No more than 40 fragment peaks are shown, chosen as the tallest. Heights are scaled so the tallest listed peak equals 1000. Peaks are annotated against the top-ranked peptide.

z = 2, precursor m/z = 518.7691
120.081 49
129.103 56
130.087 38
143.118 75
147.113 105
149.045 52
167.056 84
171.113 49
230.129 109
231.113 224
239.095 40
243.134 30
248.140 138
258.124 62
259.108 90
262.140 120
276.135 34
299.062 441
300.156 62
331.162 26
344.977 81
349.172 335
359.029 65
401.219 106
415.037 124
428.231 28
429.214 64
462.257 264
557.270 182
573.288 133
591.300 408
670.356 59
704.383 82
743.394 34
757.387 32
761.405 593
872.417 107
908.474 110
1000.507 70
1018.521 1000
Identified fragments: 147.11 is y1, 262.14 is y2, 349.17 is y3, 462.26 is y4, 591.30 is y5, 704.38 is y6, 761.41 is y7, 908.47 is y8, 276.14 is b2, 129.10 is y1-H2O, 130.09 is y1-NH3, 331.16 is y3-H2O, 573.29 is y5-H2O, 743.39 is y7-H2O, 258.12 is b2-H2O, 259.11 is b2-NH3, 428.23 is b4-H2O, 429.21 is b4-NH3, 557.27 is b5-H2O, 670.36 is b6-H2O, 757.39 is b7-H2O, 872.42 is b8-H2O, 248.14 is a2, 143.12 is internal-GL-CO, 171.11 is internal-GL, 243.13 is internal-LE, 300.16 is internal-GLE, 120.08 is imm F
ID: QFGLEISDK
Match probability: 99%
Modifications: none
Molecular formula: C46H73N11O16
Error: -0.0 ppm
Explained intensity: 58%
Backbone bonds with an ion: 8 of 8
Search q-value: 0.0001
Organism: Trichoplusia ni
Order taken from the database: none

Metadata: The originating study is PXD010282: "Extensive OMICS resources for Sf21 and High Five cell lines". Organisms in this study: Spodoptera frugiperda and Trichoplusia ni. Digested with trypsin. Note that fragments of known charge are reported as if singly charged.